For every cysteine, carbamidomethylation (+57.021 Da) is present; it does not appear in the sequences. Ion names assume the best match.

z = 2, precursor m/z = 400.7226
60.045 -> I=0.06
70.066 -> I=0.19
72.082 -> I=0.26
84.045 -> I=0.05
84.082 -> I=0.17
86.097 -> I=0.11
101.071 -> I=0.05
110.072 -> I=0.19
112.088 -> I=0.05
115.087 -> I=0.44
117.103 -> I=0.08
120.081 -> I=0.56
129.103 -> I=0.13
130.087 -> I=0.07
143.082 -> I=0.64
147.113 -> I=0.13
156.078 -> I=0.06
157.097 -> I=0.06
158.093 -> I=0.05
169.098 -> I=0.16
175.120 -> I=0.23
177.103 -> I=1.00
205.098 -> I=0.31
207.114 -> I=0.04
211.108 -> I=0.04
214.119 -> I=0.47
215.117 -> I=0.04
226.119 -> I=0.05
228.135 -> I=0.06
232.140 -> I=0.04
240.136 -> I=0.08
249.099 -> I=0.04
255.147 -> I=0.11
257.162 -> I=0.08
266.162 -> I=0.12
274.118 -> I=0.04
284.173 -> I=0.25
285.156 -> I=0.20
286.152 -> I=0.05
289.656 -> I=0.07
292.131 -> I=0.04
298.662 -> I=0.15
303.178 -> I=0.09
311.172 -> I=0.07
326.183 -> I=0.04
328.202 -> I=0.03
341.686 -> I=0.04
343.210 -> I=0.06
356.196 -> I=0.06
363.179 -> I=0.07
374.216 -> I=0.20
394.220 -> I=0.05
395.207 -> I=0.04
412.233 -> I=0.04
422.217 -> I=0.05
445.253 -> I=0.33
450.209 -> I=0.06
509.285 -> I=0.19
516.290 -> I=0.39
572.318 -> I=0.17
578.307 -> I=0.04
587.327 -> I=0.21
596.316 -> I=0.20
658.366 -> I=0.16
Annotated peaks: V immonium at 72.08; Q-NH3 immonium at 84.05; Q immonium at 101.07; R-NH3 immonium at 112.09; a2 at 115.09; b2 at 143.08; y1-NH3 at 158.09; y1 at 175.12; b3 at 214.12; y2-NH3 at 215.12; y2 at 232.14; a4 at 257.16; b4 at 285.16; AVQG internal at 356.20; y5 at 516.29; y6 at 587.33; y7 at 658.37
Top candidate: AAAAVQGGR, probability 98%
Elemental formula: C32H57N13O11
Calculated mass: 799.4300 Da
Share of listed intensity explained: 36%
Bonds covered: 5 of 8
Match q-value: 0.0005
Protein match: Signal peptidase complex subunit 2 (SPCS2, Q15005)
Observed mass: 799.431 Da
Residues whose order the peaks leave open: V5-G7
Probable second peptide in the scan: GFSPQHK, 2+, precursor 400.71. Ions: y1 at 147.11; b2 at 205.10; y2 at 284.17; b3 at 292.13; y3 at 412.23; y4 at 509.29; y5 at 596.32

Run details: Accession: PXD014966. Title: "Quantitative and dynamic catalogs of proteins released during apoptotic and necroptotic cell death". Sample species: Homo sapiens. Cleavage enzyme: trypsin. Fragmented using HCD.